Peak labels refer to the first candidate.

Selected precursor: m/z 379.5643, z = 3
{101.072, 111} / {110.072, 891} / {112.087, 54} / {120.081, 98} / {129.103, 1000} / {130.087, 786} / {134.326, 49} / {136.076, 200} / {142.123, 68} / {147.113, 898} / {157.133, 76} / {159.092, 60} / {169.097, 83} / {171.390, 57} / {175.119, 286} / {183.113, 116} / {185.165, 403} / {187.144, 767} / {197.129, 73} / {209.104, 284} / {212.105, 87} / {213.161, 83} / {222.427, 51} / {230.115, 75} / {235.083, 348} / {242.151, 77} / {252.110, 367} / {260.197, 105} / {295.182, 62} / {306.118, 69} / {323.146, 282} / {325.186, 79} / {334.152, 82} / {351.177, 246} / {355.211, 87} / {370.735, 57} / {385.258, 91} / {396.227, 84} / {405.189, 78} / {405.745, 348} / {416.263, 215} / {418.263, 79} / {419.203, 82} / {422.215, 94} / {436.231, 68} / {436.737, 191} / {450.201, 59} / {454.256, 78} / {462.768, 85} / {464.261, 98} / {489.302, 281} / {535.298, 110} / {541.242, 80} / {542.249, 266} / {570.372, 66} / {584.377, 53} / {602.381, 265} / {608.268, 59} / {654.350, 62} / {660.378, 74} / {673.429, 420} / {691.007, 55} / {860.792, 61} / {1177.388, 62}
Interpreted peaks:
147.113  y1 +K
260.197  y2 +I
418.263  y4 +GT
489.302  y5 +A
602.381  y6 +I
673.429  y7 +A
405.745  y8^2 +H
462.768  y9^2 +N
213.161  b2 +IV
464.261  b4 +NH
535.298  b5 +A
129.103  y1-18
130.087  y1-17
584.377  y6-18
454.256  y9-17^2
185.165  a2
209.104  int(HA)
212.105  int(AGT-18)
230.115  int(AGT)
242.151  int(IAG)
252.110  int(NH)
323.146  int(NHA)
351.177  int(VNH)
422.215  int(VNHA)
436.231  int(NHAI)
110.072  imm(H)
Peptide call: IVNHAIAGTIK (99%)
Molecular formula: C51H89N15O14 | Precursor error: -0.2 ppm | Matched intensity: 63% | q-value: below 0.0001 | Protein: Anthranilate synthase component I (trp-2, F5HB18) | Residues: 340-350 | Taxon: Neurospora crassa | Precursor neutral mass: 1135.671 Da | Order not shown by the fragments: I1-V2, G8-T9

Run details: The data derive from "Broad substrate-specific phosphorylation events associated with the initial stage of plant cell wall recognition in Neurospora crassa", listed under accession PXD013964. Species sampled: Neurospora crassa. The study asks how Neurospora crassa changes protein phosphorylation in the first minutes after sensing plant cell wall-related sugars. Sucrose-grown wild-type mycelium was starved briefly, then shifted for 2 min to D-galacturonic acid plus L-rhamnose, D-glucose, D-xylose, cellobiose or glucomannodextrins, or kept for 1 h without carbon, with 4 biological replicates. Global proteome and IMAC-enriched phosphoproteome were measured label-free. Experimental condition: strain: FGSC 2489; genotype: wild type; medium: Vogel's salts, pre-grown on 2% sucrose; treatment: D-galacturonic acid + L-rhamnose; dose: 1 mM each; time: 2 minute. Proteolysis was carried out with trypsin. Analysis was carried out on Q Exactive.